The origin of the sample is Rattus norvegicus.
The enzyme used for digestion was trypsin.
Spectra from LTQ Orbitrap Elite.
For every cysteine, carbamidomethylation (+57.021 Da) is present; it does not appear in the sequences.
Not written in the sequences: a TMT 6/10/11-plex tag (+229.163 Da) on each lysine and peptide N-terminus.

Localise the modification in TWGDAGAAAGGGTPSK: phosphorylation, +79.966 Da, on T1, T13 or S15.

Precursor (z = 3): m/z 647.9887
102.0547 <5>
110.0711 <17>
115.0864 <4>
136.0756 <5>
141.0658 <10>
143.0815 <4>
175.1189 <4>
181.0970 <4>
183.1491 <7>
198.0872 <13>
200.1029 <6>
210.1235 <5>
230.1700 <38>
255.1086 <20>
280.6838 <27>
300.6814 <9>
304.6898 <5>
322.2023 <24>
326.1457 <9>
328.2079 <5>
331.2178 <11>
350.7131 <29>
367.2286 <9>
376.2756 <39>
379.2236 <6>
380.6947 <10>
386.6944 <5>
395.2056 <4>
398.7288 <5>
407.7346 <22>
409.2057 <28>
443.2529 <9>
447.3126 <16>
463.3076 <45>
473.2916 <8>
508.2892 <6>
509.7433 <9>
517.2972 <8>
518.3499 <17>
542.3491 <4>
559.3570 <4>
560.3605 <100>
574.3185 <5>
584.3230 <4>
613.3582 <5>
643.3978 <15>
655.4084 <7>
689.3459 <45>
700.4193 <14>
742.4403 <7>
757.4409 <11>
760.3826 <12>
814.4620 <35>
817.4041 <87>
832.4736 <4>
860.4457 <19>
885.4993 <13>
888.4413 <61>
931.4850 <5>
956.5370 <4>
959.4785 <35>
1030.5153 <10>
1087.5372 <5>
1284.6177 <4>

Checked against y3²⁺ at 280.6838, y2 at 463.3076 and y3 at 560.3605: T13 fits, no fit for S15. b4 at 689.3459, b6 at 817.4041 and b7 at 888.4413 can be matched with the modification on T13, but not with it on T1. T13 carries the modification: TWGDAGAAAGGGT(ph)PSK.

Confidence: 99%
Labelled peaks: y3 (560.3605) | b6 (817.4041) | b7 (888.4413) | y2 (463.3076) | b4 (689.3459) | y1 (376.2756) | intact tag (230.1700) | y7-H3PO4 (814.4620) | b8 (959.4785) | y5-H3PO4²⁺ (350.7131) | y3²⁺ (280.6838) | y4-H3PO4²⁺ (322.2023) | y7-H3PO4²⁺ (407.7346) | a7 (860.4457) | y4-H3PO4 (643.3978) | y5-H3PO4 (700.4193) | y8-H3PO4 (885.4993) | b5 (760.3826) | b1 (331.2178) | y6-H3PO4 (757.4409) | b9 (1030.5153) | y8-H3PO4²⁺ (443.2529) | b2 (517.2972) | y6-H3PO4²⁺ (379.2236) | AGA internal (200.1029) | b10 (1087.5372) | a8 (931.4850) | b3 (574.3185) | y9-H3PO4 (956.5370) | AA-CO internal (115.0864) | AA internal (143.0815) | y3-H2O (542.3491) | b13-H3PO4 (1284.6177)